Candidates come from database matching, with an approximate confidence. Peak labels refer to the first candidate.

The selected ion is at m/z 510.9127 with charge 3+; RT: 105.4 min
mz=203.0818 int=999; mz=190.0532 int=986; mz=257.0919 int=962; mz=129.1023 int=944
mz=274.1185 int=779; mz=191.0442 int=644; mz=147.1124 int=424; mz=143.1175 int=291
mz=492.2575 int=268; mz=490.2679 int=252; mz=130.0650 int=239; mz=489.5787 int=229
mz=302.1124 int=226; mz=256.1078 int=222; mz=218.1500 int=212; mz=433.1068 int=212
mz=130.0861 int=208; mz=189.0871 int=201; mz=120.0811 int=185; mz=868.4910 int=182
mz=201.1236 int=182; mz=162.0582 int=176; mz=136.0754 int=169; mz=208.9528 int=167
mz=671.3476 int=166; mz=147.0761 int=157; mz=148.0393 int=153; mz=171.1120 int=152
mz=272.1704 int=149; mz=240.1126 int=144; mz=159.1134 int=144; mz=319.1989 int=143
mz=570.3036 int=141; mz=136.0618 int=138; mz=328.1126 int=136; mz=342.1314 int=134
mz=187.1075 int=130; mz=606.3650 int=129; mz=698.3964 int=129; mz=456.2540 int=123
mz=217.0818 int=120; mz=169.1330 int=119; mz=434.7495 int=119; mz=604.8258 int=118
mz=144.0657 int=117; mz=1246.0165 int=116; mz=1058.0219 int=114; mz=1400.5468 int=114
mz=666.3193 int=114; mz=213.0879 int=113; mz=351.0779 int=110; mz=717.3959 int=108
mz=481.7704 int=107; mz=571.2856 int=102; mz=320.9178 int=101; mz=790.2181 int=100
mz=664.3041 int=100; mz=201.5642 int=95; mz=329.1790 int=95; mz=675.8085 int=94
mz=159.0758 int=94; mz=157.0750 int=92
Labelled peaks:
147.1124,y1 +K
218.1500,y2 +A
319.1989,y3 +T
456.2540,y4 +H
570.3036,y5 +N
698.3964,y6 +K
868.4910,y8 +GL
434.7495,y8²⁺
671.3476,y12²⁺
190.0532,b1 +(+42.01)-M(+15.99)
129.1023,y1-H2O
130.0861,y1-NH3
201.1236,y2-NH3
490.2679,y9-NH3²⁺
604.8258,y11-H2O²⁺
342.1314,b3-CH4SO
162.0582,a1
489.5787,prec-CH4SO³⁺
Leading candidate: (+42.01)-M(+15.99)DTEQGLKNHTAK
Confidence: 0.99
Modified residues: acetylation on the N-terminus and oxidation on M1 | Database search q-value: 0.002 | Protein match: Protein alcS (alcS, Q24JP1) | Location: 1-13 | Order not shown by the fragments: D2-Q5, G6-L7

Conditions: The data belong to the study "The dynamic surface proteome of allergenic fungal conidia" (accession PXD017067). Conditions of this sample: strain: CEA10; material: resting conidia. The protease used was trypsin. Data were collected on Q Exactive.